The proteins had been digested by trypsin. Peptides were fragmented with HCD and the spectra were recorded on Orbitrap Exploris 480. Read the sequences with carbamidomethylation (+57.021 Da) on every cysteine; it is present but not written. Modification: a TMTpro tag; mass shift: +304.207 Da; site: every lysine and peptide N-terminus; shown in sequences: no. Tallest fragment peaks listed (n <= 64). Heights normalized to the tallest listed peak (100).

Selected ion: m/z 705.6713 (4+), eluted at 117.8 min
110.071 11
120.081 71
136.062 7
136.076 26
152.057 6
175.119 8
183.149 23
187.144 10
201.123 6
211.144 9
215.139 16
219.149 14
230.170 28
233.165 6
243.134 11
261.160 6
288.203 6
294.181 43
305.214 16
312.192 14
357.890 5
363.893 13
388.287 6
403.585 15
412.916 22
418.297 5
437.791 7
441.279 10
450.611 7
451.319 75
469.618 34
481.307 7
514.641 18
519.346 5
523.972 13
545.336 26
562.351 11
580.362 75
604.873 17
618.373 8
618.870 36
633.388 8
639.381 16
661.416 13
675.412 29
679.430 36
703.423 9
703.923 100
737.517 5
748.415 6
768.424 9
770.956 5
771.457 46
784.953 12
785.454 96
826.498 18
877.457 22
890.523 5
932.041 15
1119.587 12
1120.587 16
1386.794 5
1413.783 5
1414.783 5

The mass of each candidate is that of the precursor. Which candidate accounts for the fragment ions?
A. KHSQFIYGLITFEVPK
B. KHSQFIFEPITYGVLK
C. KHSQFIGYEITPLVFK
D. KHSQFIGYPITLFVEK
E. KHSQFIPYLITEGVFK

Result: D, KHSQFIGYPITLFVEK. Matched b and y ions stand at 12 for A, 10 for B, 14 for C, 18 for D and 10 for E.

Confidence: 0.99
Ions assigned:
110.071	immonium H
120.081	immonium F
136.076	immonium Y
183.149	internal PI-28
187.144	internal IT-28
211.144	internal PI
215.139	internal IT
233.165	internal FI-28
261.160	internal FI
294.181	internal PIT-18
305.214	whole tag
312.192	internal PIT
363.893	b4^3+
412.916	b5^3+
437.791	b2^2+
450.611	b6^3+
451.319	y1
469.618	b7^3+
481.307	b3^2+
523.972	b8^3+
545.336	b4^2+
562.351	y2-18
580.362	y2
618.870	b5^2+
661.416	y3-18
675.412	b6^2+
679.430	y3
703.923	b7^2+
737.517	b1
785.454	b8^2+
826.498	y4
890.523	b10^2+
932.041	b11-18^2+
Probable second peptide in the scan: TLNDELEIIEGMK, charge 3, m/z 705.06; its peaks: b2 519.346, b3 633.388, y3 639.381, b4 748.415, y4 768.424, b5 877.457, b7 1119.587